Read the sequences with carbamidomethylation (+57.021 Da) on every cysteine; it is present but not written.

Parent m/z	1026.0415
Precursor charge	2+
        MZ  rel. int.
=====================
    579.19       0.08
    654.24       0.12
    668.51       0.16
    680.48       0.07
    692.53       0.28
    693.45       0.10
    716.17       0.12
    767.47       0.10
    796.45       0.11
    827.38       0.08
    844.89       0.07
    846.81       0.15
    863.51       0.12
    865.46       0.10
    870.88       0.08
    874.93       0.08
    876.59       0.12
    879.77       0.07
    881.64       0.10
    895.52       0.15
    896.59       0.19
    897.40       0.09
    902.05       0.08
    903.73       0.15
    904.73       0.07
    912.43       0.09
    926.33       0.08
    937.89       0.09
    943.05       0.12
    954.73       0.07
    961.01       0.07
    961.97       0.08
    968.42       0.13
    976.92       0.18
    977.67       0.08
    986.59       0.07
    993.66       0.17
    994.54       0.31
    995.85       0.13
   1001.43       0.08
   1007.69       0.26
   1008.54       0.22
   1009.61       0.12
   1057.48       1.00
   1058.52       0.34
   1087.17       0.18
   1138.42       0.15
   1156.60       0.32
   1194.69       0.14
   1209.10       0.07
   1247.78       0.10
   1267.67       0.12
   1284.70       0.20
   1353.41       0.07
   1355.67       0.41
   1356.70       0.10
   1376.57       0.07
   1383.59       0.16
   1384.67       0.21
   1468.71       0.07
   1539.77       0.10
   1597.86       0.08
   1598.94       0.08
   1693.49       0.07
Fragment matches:
| m/z | ion |
|---|---|
| 1057.48 | y9 |
| 1156.60 | y10 +V |
| 1284.70 | y11 +Q |
| 1355.67 | y12 +A |
| 1468.71 | y13 +I |
| 1597.86 | y14 +E |
| 912.43 | y16²⁺ +LL |
| 767.47 | b7 |
| 895.52 | b8 +Q |
| 994.54 | b9 +V |
| 827.38 | y7-H2O |
| 668.51 | a6 |
| 1058.52 | y9 isotope |
| 1356.70 | y12 isotope |
| 1598.94 | y14 isotope |
Sequence: VQLLEIAQVPDEHVGEFK
Estimated confidence: 99%
Modifications: none; Elemental formula: C93H147N23O29; Calculated monoisotopic mass: 2050.0735 Da; Precursor error: -2.5 ppm; Matched intensity: 38%; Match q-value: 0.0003; Organism: Ceratopteris richardii; Order not shown by the fragments: V1-Q2, P10-K18

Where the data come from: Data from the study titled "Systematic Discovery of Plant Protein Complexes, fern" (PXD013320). Species of origin: Ceratopteris richardii. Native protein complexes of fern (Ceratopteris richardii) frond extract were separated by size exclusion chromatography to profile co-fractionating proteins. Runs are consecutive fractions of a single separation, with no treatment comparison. Sample conditions: run type: fraction series; material: frond extract; extract: native extract, size exclusion chromatography. The peptides result from digestion with trypsin. Instrument: Orbitrap Fusion. Low-resolution MS/MS; allow 0.5 m/z on fragment masses.